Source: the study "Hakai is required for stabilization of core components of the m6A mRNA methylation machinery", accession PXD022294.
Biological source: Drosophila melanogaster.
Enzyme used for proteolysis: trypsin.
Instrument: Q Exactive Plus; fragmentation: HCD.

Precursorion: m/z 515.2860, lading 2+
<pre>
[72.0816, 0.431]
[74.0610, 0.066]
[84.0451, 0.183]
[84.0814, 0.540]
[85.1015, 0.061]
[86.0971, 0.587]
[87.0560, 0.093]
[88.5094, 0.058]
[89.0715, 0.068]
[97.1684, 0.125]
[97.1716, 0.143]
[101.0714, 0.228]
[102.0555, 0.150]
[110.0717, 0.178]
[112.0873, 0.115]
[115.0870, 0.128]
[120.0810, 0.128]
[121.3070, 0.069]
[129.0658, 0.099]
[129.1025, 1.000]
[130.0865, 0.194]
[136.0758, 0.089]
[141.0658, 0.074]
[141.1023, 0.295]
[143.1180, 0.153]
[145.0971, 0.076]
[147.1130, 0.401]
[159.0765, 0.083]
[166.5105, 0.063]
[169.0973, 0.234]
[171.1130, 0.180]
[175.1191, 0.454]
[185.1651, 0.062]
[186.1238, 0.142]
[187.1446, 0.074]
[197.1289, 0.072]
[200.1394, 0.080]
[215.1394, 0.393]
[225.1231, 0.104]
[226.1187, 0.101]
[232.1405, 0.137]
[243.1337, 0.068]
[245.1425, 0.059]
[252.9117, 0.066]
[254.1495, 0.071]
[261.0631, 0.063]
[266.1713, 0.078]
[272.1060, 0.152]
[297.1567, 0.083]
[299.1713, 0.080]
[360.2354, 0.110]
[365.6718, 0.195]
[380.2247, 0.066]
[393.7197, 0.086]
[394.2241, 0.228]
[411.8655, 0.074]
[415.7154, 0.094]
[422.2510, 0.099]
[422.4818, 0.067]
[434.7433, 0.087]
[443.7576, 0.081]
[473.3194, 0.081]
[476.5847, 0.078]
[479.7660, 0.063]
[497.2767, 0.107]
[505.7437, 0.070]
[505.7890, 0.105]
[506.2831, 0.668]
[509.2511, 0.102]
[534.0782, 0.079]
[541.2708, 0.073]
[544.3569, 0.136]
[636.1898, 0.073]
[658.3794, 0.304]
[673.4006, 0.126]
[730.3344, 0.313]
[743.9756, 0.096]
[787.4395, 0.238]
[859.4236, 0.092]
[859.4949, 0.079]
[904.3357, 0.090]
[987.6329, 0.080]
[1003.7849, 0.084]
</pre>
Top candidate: ELNEALKGR
Match confidence: firm, 99%
Modified residues: none; Calculated monoisotopic mass: 1028.5615 Da; Precursor mass error: -3.9 ppm; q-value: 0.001; Order taken from the database: E1-L2
Peak assignments: imm. E-H2O = 84.0451 | imm. K-NH3 = 84.0814 | imm. L/I = 86.0971 | imm. N = 87.0560 | a1 = 102.0555 | imm. R-NH3 = 112.0873 | y1 = 175.1191 | a2 = 215.1394 | b2-H2O = 225.1231 | y2 = 232.1405 | b2 = 243.1337 | y3 = 360.2354 | y7^2 = 394.2241 | y4 = 473.3194 | parent-H2O^2 = 506.2831 | y5 = 544.3569 | y6 = 673.4006 | y7 = 787.4395